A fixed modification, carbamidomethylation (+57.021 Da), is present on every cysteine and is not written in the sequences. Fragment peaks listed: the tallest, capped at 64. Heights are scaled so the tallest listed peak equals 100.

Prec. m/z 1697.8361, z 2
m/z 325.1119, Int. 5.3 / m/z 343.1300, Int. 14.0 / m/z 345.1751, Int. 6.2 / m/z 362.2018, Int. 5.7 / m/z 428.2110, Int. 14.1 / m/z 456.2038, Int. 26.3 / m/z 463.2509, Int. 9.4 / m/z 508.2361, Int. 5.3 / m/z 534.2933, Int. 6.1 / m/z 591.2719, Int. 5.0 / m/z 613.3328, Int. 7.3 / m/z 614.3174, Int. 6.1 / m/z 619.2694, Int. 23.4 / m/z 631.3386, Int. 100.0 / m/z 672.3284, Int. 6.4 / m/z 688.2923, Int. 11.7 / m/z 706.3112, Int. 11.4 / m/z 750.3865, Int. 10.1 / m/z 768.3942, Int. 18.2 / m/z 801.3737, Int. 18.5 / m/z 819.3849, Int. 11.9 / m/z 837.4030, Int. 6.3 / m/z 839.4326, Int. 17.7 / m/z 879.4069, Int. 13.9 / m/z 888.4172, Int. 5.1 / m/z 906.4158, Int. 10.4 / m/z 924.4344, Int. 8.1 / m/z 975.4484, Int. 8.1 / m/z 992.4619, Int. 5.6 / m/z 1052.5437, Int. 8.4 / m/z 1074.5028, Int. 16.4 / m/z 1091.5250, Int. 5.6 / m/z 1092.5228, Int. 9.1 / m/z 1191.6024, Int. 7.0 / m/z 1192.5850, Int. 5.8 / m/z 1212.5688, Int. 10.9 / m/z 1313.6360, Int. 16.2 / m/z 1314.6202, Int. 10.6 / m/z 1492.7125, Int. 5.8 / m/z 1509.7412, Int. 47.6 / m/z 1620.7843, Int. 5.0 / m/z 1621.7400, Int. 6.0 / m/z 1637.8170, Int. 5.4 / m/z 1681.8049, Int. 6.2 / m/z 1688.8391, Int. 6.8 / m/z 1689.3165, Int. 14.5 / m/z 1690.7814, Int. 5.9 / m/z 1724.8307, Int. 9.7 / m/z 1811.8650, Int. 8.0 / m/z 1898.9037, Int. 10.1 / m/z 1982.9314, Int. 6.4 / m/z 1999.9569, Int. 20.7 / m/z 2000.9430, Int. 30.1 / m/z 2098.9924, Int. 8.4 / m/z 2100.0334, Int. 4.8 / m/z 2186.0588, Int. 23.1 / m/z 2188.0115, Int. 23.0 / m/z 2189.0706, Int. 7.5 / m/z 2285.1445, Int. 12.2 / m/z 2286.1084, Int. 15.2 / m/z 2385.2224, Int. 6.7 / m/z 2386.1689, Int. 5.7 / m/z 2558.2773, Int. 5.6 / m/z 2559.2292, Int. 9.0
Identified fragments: [(343.1300, "b4-NH3"), (345.1751, "y3-NH3"), (362.2018, "y3"), (456.2038, "b5-NH3"), (463.2509, "y4"), (534.2933, "y5"), (613.3328, "y6-H2O"), (614.3174, "y6-NH3"), (619.2694, "b6-NH3"), (631.3386, "y6"), (706.3112, "b7-NH3"), (750.3865, "y7-H2O"), (768.3942, "y7"), (819.3849, "b8-NH3"), (839.4326, "y8"), (906.4158, "b9-NH3"), (992.4619, "b10-H2O"), (1052.5437, "y10"), (1091.5250, "b11-H2O"), (1092.5228, "b11-NH3"), (1191.6024, "b12-NH3"), (1192.5850, "y23++"), (1212.5688, "y11"), (1313.6360, "y12"), (1492.7125, "y14-NH3"), (1509.7412, "y14"), (1620.7843, "y15-NH3"), (1637.8170, "y15"), (1688.8391, "p-NH3++"), (1724.8307, "y16"), (1811.8650, "y17"), (1898.9037, "y18"), (1982.9314, "y19-NH3"), (1999.9569, "y19"), (2098.9924, "y20"), (2186.0588, "y21"), (2285.1445, "y22"), (2558.2773, "y25")]
Interpretation: QSSGLYSLSSVVSVTSSSQPVTCNVAHPATNTK with an M+1 precursor (medium); Q(deam)SSGLYSLSSVVSVTSSSQPVTCNVAHPATNTK (very low)
Either deamidation, or the instrument picked a heavier isotope.
Neutral mass: 3393.658 Da (M+1 peak)

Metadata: Species of origin: Mus musculus. Experimental condition: extract: anti-Kv1.2 immunoprecipitate (CHAPS-solubilised). Proteolysis: trypsin. Acquired on Q Exactive.